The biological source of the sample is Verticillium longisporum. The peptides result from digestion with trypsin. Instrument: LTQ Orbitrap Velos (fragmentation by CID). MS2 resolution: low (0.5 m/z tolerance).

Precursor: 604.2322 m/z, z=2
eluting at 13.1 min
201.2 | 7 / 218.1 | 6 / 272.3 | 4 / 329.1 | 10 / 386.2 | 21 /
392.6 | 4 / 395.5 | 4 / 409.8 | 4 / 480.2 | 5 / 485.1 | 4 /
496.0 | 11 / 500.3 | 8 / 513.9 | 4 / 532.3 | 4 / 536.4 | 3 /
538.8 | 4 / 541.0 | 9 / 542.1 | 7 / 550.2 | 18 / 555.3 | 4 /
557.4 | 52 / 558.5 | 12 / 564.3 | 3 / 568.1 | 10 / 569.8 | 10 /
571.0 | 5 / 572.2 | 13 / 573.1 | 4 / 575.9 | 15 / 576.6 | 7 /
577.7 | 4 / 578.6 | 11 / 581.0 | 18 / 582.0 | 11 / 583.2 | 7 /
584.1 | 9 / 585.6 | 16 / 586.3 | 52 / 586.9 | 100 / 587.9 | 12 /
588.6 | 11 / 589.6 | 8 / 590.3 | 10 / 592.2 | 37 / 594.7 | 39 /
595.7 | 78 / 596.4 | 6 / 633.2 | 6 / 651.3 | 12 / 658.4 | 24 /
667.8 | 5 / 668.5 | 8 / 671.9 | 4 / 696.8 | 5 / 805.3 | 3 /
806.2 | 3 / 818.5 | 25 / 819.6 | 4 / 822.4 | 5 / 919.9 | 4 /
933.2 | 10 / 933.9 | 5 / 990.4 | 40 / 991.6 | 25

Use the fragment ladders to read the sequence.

Converting the precursor at m/z 604.2322 (2+) to neutral mass gives 1206.450 Da.

y-ion series, C-terminus onward, starting at 19.018 (water plus a proton):
y2 272.3: +253.3 = possibly P + R (order not shown)
y3 329.1: +56.8 = G
y4 386.2: +57.1 = G
y5 500.3: +114.1 = N
y6 557.4: +57.1 = G
y7 658.4: +101.0 = T
y8 818.5: +160.1 = C(+57.02)
y9 933.2: +114.7 = D
y10 990.4: +57.2 = G
Taking the last y ion from MH+ leaves 217.1 = possibly C(+57.02) + G (order not shown)

b series, N-terminal residue first, counted from a proton (1.007):
b2 218.1: +217.1 = possibly C(+57.02) + G (order not shown)
b(n) 550.2: +332.1 = an unresolved gap
b(n) 651.3: +101.1 = T
b(n) 822.4: +171.1 = possibly G + N (order not shown)

Reading, N- to C-terminus: [gap 217.1]GDC(+57.02)TGNGG[gap 253.3] (unresolved stretches are given as masses).

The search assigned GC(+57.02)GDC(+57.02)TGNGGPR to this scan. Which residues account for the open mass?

217.1 Da is GC(+57.02), whose residues add up to 217.052.
253.3 Da is PR, whose residues add up to 253.154.
Calculated mass 1206.451 Da; observed 1206.450 Da.

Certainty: 99%
Annotation: 218.1 is b2, 272.3 is y2, 329.1 is y3, 386.2 is y4, 409.8 is y8++, 496.0 is y10++, 500.3 is y5, 532.3 is b5-H2O, 550.2 is b5, 557.4 is y6, 558.5 is y6 M+1, 575.9 is y11++, 595.7 is p-H2O++, 633.2 is b6-H2O, 651.3 is b6, 658.4 is y7, 805.3 is b8-NH3, 818.5 is y8, 819.6 is y8 M+1, 822.4 is b8, 933.2 is y9, 990.4 is y10, 991.6 is y10 M+1